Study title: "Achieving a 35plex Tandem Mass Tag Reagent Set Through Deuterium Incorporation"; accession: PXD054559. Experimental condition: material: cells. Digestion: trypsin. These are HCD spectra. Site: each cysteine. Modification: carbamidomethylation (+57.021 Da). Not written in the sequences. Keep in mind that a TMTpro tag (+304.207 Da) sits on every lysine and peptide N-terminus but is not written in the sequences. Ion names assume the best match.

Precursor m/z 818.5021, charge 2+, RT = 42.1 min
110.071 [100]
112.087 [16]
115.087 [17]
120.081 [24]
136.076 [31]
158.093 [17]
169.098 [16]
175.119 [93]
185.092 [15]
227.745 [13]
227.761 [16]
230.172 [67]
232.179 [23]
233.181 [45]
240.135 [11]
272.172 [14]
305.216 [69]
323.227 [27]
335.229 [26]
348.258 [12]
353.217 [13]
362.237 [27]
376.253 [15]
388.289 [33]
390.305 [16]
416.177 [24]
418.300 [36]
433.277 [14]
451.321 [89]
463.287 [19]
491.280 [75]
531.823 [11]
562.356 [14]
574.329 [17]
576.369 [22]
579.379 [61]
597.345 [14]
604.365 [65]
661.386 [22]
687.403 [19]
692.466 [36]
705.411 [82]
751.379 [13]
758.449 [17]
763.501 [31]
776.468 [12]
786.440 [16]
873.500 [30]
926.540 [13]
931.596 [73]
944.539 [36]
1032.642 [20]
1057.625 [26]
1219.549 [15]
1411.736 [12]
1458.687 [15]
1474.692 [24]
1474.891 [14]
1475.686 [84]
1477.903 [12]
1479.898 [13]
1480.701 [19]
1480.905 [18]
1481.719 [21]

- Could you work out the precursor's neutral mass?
  In daltons, 1634.990, from (m/z − 1.00728) × 2.

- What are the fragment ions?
  int(PAA) 240.135 | cleaved tag 305.216 | int(PAAI) 353.217 | b1 362.237 | y1 451.321 | a2 463.287 | b2 491.280 | y2-NH3 562.356 | a3 576.369 | y2 579.379 | b3 604.365 | b4-H2O 687.403 | y3 692.466 | b4 705.411 | y4 763.501 | b6 873.500 | y6 931.596 | b7 944.539 | y7 1032.642 | b8 1057.625

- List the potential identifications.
  #1 GEITPAAIQK - confident, 99%